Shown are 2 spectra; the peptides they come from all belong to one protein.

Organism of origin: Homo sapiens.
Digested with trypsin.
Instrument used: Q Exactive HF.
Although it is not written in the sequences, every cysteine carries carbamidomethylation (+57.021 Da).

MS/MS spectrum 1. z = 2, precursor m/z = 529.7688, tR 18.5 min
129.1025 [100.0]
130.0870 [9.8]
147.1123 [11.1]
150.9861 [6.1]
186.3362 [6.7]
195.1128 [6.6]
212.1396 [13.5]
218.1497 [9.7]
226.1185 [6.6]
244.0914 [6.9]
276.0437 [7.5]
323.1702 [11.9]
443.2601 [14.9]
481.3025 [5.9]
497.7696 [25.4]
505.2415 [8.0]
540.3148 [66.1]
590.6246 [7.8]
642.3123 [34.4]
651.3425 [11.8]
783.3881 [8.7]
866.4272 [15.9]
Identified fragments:
147.11 → y1 +K
218.15 → y2 +A
443.26 → y4 +PQ
540.31 → y5 +P
129.10 → y1-18
130.09 → y1-17
651.34 → y6-17
212.14 → b2-64
497.77 → parent-64^2+
323.17 → internal QPP
Matches:
1) KM(ox)DQPPQAK [near certain, 99%]

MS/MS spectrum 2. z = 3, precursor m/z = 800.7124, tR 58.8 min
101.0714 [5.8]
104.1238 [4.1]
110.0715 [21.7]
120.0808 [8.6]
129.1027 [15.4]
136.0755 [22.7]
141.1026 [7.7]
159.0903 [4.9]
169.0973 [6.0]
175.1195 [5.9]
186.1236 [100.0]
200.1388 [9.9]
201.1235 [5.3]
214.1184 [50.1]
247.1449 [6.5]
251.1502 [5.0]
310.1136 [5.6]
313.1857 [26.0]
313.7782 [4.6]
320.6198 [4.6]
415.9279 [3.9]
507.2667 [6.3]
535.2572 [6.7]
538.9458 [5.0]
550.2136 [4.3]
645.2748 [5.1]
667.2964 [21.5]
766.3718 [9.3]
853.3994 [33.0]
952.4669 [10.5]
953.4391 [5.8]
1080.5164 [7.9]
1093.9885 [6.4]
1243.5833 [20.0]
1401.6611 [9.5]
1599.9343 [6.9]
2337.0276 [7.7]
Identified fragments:
175.12 → y1 +R
507.27 → y4 +AFN
667.30 → y5 +C
766.37 → y6 +V
853.40 → y7 +S
952.47 → y8 +V
1080.52 → y9 +Q
1243.58 → y10 +Y
1401.66 → y12 +SA
1093.99 → y19^2+
214.12 → b2 +NV
313.19 → b3 +V
186.12 → a2
247.14 → internal VF
101.07 → Imm-Q
110.07 → Imm-H
120.08 → Imm-F
136.08 → Imm-Y
Matches:
1) NVVFVDMGHSAYQVSVCAFNR [near certain, 99%]

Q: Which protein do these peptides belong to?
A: Heat shock 70 kDa protein 4 (HSPA4, P34932).

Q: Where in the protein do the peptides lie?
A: NVVFVDMGHSAYQVSVCAFNR (197-217), KMDQPPQAK (560-568).

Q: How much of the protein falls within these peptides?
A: 30 of 840 residues, which is 4%.